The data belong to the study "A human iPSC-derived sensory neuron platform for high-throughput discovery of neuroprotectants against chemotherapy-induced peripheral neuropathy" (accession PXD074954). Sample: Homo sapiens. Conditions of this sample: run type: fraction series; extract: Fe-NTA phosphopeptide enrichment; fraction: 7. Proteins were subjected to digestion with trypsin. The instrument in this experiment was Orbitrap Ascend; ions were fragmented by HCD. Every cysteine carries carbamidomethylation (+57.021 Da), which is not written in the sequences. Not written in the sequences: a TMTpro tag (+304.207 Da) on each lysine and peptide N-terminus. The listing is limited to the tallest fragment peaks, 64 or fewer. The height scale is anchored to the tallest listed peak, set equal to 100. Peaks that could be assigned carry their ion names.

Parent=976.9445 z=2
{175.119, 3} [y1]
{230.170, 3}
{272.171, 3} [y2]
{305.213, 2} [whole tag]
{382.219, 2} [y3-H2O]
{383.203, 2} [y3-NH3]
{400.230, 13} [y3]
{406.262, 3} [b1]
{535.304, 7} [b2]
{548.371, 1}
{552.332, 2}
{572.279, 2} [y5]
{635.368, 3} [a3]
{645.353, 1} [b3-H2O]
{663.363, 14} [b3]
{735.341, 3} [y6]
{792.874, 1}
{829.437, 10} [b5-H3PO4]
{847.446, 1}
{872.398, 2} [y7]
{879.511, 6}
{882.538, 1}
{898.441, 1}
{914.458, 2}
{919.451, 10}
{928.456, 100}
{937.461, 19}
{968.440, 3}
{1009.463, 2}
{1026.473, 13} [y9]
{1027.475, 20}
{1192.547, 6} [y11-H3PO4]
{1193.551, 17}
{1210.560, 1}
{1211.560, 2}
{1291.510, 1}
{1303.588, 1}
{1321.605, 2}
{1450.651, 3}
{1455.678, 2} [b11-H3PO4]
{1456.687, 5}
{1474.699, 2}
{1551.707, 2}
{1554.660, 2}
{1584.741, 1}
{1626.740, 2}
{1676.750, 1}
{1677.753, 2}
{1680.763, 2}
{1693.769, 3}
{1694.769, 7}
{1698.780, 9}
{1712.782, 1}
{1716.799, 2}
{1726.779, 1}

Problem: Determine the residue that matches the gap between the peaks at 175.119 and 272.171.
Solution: The gap amounts to 97.052; the matching residue is proline (P) at residue mass 97.053.

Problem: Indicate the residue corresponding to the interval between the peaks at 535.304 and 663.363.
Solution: Gap 128.059: glutamine (Q), residue mass 128.059.

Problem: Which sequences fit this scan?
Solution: TEQPS(ph)PGHYGDQPR
Estimated confidence: confident, 99%

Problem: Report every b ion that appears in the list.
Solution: b1, b2 and b3.

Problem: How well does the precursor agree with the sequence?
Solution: Theoretical m/z 976.9448; mass error -0.3 ppm.

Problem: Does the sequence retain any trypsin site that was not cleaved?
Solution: Zero missed sites.